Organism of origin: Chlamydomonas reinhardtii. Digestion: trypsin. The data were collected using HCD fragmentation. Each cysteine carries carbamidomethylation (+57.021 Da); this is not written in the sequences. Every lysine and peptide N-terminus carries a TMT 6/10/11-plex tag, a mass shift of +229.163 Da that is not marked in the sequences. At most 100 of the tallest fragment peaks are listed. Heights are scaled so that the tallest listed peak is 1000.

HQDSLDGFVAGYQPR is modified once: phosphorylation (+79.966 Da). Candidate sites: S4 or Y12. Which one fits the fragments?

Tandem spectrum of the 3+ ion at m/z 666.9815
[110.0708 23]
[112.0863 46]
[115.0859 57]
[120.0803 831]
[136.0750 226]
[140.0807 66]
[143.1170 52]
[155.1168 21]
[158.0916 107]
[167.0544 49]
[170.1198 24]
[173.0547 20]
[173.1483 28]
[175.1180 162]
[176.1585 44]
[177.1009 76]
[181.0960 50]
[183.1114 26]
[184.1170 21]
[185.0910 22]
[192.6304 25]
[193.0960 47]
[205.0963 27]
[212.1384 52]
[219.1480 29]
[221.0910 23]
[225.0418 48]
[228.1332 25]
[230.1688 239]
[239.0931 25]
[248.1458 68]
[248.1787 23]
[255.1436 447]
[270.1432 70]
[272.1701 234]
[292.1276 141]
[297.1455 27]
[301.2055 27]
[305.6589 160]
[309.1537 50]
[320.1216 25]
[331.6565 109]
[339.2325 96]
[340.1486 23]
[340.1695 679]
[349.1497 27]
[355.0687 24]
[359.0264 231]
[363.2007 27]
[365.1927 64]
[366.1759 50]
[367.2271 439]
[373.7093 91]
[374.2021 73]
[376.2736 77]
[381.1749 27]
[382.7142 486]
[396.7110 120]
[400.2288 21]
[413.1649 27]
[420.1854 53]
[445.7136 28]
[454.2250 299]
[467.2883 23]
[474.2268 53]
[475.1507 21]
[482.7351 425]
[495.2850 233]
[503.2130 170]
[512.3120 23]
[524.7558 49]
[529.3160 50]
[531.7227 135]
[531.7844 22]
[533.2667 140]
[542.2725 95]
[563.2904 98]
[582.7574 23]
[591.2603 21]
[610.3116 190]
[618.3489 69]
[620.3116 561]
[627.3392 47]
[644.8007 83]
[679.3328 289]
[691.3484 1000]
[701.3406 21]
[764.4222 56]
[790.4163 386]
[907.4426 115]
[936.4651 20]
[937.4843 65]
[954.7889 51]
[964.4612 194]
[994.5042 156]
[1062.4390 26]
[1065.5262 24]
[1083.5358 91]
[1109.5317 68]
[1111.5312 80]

The modification sits at S4, so the peptide is HQDS(ph)LDGFVAGYQPR. ion(s): y5 at 620.3116, y6 at 691.3484 and y7 at 790.4163 | fits: S4 | does not fit: Y12.

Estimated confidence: high, 99%
Identified fragments:
110.07 imm(H)
112.09 imm(R-NH3)
120.08 imm(F)
136.08 imm(Y)
158.09 y1-NH3
173.05 int. DG
175.12 y1
177.10 int. GF-CO
184.12 b1 2+
193.10 int. GY-CO
205.10 int. GF
221.09 int. GY
228.13 int. VAG
230.17 intact tag
248.15 b2 2+
255.14 y2-NH3
272.17 y2
292.13 int. YQ
297.15 b3-NH3 2+
305.66 b3 2+
320.12 int. DGF
339.23 a1
340.17 b4-H3PO4 2+
349.15 int. GYQ
367.23 b1
396.71 b5-H3PO4 2+
400.23 y3
420.19 int. AGYQ
454.23 b6-H3PO4 2+
467.29 a2
482.74 b7-H3PO4 2+
495.29 b2
503.21 b6 2+
531.72 b7 2+
563.29 y4
610.31 b3
620.31 y5
679.33 b4-H3PO4
691.35 y6
790.42 y7
907.44 b6-H3PO4
937.48 y8
964.46 b7-H3PO4
994.50 y9
1062.44 b7
1109.53 y10
1111.53 b8-H3PO4